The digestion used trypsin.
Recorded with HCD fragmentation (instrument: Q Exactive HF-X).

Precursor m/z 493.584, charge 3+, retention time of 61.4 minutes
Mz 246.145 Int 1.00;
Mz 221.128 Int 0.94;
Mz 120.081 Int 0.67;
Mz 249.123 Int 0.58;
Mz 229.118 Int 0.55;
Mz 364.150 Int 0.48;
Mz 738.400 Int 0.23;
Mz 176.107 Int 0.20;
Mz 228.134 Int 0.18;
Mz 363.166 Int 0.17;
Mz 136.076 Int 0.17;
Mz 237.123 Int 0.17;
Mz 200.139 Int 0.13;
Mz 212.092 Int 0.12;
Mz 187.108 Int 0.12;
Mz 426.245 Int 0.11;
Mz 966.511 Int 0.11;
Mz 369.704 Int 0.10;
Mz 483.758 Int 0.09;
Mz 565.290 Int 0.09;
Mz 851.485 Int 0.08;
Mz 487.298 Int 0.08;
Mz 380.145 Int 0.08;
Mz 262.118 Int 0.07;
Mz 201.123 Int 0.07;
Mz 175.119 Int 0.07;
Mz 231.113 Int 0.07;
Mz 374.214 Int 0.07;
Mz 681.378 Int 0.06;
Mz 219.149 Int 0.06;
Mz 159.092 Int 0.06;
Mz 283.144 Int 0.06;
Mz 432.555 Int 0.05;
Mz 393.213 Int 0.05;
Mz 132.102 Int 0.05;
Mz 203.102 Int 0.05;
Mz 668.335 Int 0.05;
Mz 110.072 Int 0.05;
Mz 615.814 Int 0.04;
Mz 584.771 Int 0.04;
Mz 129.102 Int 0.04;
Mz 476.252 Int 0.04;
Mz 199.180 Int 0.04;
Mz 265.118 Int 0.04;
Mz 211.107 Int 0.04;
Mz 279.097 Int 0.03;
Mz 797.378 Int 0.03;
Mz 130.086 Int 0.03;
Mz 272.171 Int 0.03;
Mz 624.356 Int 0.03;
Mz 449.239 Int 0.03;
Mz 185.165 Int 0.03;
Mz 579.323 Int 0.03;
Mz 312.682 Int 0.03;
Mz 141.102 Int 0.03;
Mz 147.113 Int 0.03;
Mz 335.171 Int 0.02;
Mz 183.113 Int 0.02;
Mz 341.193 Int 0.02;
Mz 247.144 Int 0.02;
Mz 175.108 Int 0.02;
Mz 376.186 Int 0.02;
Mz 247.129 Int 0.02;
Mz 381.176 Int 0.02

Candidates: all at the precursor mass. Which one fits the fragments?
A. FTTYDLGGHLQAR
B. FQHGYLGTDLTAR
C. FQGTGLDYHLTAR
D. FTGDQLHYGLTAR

Select A (FTTYDLGGHLQAR). In terms of matched b and y ions, the counts are 16 for A, 1 for B, 1 for C and 3 for D.

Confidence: 99%
Matched peaks:
110.07  Imm-H
120.08  Imm-F
136.08  Imm-Y
175.11  internal-TT-CO
175.12  y1
201.12  internal-DL-CO
203.10  internal-TT
221.13  a2
228.13  internal-LGG
229.12  internal-DL
231.11  b2-H2O
237.12  internal-TY-CO
249.12  b2
265.12  internal-TY
279.10  internal-YD
312.68  y5^2
341.19  y6^2
369.70  y7^2
374.21  y3
380.15  internal-TYD
426.25  y8^2
483.76  y9^2
487.30  y4
565.29  y10^2
615.81  y11^2
624.36  y5
681.38  y6
738.40  y7
851.49  y8
966.51  y9